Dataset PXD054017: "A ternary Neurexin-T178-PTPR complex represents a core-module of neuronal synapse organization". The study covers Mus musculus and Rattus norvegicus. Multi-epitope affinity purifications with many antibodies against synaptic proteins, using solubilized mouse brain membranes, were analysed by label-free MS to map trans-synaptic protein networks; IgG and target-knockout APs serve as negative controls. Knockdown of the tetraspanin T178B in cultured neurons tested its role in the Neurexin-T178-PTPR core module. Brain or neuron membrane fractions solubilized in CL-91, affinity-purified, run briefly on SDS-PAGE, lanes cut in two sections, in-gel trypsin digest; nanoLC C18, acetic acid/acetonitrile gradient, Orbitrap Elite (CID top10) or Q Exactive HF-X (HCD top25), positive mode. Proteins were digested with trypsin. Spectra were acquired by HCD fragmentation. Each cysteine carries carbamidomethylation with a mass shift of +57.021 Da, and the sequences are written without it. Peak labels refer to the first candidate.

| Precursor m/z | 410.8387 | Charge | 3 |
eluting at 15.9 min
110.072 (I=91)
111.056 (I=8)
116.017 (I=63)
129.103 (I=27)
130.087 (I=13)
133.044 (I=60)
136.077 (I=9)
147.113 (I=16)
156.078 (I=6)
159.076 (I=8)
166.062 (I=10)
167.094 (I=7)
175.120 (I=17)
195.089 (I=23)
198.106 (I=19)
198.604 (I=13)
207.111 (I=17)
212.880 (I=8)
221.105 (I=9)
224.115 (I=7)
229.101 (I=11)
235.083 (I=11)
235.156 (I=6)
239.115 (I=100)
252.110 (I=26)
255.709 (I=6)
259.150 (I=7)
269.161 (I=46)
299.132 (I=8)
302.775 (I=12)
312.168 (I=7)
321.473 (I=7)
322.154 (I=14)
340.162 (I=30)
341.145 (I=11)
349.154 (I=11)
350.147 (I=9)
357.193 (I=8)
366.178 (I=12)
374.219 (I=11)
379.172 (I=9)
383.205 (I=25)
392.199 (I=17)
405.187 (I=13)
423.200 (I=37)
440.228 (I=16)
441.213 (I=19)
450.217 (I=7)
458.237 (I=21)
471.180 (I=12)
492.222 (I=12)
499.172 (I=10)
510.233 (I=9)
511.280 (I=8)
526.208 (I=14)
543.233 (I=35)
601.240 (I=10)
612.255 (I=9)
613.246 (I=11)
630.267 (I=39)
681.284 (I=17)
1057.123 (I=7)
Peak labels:
269.161 → y2 +HL
383.205 → y3 +N
543.233 → y4 +C
630.267 → y5 +S
239.115 → b2 +TH
340.162 → b3 +T
441.213 → b4 +T
221.105 → b4²⁺
601.240 → b5 +C
366.178 → y3-NH3
526.208 → y4-NH3
612.255 → y5-H2O
613.246 → y5-NH3
111.056 → b2-H2O²⁺
322.154 → b3-H2O
423.200 → b4-H2O
312.168 → a3
224.115 → internal NH-CO
252.110 → internal NH
499.172 → internal SCNH
110.072 → immonium H
133.044 → immonium C(cam)
Peptide call: THTTCSCNHL (0.99)
Elemental formula: C47H75N17O18S2 | Matched intensity: 54% | Bonds covered: 7 of 9 | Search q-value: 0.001